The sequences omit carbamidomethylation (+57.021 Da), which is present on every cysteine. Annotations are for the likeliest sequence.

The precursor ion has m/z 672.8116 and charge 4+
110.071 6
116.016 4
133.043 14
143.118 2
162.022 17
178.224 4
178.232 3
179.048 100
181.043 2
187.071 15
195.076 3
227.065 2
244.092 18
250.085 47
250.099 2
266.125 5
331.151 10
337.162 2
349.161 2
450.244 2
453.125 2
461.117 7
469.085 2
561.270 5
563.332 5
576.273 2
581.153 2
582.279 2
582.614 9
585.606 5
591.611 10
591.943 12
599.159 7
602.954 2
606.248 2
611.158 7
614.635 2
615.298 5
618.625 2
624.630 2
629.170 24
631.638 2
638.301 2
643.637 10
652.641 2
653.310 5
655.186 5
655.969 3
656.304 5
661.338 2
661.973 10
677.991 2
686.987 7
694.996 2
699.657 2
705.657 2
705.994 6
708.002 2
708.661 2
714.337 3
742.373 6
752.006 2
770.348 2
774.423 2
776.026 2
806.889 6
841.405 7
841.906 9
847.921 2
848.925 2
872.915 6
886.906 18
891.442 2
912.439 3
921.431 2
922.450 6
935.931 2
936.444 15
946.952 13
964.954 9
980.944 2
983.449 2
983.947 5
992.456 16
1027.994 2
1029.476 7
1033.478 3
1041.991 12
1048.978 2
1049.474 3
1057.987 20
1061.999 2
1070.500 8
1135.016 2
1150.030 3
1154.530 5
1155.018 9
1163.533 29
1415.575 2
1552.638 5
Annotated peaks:
110.07,imm. H
133.04,imm. C(cam)
179.05,y1
187.07,internal-GE
195.08,b2-NH3
244.09,internal-GEG
250.09,y2
266.13,internal-HQ
331.15,b3-H2O
337.16,internal-HQA
349.16,b3
450.24,internal-HQAL
606.25,y6
661.34,b6
661.97,b17³⁺
695.00,b18³⁺
774.42,b7
776.03,b21³⁺
847.92,b15²⁺
912.44,b16²⁺
983.45,b17-H2O²⁺
983.95,b17-NH3²⁺
992.46,b17²⁺
1033.48,b18-NH3²⁺
1041.99,b18²⁺
1070.50,b19²⁺
1135.02,b20²⁺
1154.53,b21-H2O²⁺
1155.02,b21-NH3²⁺
1163.53,b21²⁺
Peptide call: NPHQALLHTANRPEDECVGEGLAC [confident, 99%]
Modified residues: only the fixed ones; Precursor error: -0.3 ppm; Share of listed intensity explained: 48%; Cleavages seen: 12 of 23; Source protein: Receptor tyrosine-protein kinase erbB-2 (ERBB2, P04626); Organism: Homo sapiens; Precursor neutral mass: 2687.217 Da; Termini: one end was not made by the enzyme; Order taken from the database: N1-H3, Q4-L6, H8-D15

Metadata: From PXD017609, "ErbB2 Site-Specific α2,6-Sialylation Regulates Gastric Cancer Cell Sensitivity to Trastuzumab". Derived from Homo sapiens. The peptides come from proteins digested with trypsin. Instrument = Orbitrap Fusion; fragmentation = HCD.